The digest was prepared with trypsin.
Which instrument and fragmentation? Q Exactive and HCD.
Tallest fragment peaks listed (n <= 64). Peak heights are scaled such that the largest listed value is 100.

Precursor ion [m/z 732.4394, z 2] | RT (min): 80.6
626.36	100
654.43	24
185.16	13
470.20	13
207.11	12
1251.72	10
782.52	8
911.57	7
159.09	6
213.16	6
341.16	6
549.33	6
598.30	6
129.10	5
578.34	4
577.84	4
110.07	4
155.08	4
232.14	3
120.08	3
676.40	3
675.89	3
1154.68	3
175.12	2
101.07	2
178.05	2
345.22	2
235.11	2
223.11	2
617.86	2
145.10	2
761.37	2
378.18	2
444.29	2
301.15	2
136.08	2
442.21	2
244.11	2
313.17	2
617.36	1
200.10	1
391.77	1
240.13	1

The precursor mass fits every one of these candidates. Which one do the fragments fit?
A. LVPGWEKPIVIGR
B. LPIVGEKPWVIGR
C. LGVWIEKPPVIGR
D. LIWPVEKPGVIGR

Selected: A, LVPGWEKPIVIGR.

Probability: 99%
Ion assignments:
| m/z | ion |
|---|---|
| 626.36 | y11++ |
| 654.43 | y6 |
| 185.16 | a2 |
| 470.20 | PGWE internal |
| 1251.72 | y11 |
| 782.52 | y7 |
| 911.57 | y8 |
| 159.09 | imm W |
| 213.16 | b2 |
| 341.16 | PGW internal |
| 549.33 | y9++ |
| 598.30 | PGWEK internal |
| 578.34 | y10++ isotope |
| 577.84 | y10++ |
| 155.08 | PG internal |
| 232.14 | y2 |
| 675.89 | y12++ |
| 1154.68 | y10 |
| 175.12 | y1 |
| 345.22 | y3 |
| 617.86 | y11-H2O++ isotope |
| 444.29 | y4 |
| 244.11 | GW internal |
| 617.36 | y11-H2O++ |
| 391.77 | y7++ |